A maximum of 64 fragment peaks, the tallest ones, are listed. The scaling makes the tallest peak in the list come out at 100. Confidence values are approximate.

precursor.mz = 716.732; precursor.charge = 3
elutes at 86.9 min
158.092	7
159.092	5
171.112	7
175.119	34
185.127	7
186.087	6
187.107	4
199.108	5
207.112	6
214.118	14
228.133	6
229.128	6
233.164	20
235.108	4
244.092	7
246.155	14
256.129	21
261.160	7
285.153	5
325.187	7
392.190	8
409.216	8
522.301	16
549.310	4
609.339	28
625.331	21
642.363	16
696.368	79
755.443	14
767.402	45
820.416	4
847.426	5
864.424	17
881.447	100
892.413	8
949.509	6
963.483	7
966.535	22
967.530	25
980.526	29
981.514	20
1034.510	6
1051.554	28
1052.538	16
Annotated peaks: {"175.119": "y1 +R", "246.155": "y2 +A", "409.216": "y3 +Y", "522.301": "y4 +L", "609.339": "y5 +S", "696.368": "y6 +S", "767.402": "y7 +A", "881.447": "y8 +N", "980.526": "y9 +V", "1051.554": "y10 +A", "261.160": "b2 +IF", "642.363": "b6", "755.443": "b7 +L", "158.092": "y1-17", "229.128": "y2-17", "392.190": "y3-17", "864.424": "y8-17", "963.483": "y9-17", "1034.510": "y10-17", "625.331": "b6-17", "966.535": "b10-18", "967.530": "b10-17", "233.164": "a2", "171.112": "int AV", "185.127": "int LA", "186.087": "int NA", "207.112": "int YA-28", "214.118": "int VN", "228.133": "int LN", "235.108": "int YA", "325.187": "int PLN"}
Rank 1: IFGPLNLAGTIAVNASSLYAR (confidence 99%)
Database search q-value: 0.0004
From protein: NAD(P) transhydrogenase subunit alpha part 1 (SAMN04488557_0613, A0A1I7MWR2)
Residues: 312-332
Observed mass: 2147.174 Da
Residues whose order the peaks leave open: I1-F2, G3-N6, A8-I11

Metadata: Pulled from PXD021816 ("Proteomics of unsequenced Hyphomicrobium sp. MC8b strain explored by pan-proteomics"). The analysed material came from Hyphomicrobium sp. MC8b. Sample details: strain: MC8b; material: cells; medium: mineral minimal medium; time: exponential phase; genome: PRJEB40967. Proteolysis was carried out with trypsin. Note that the instrument was Q Exactive HF.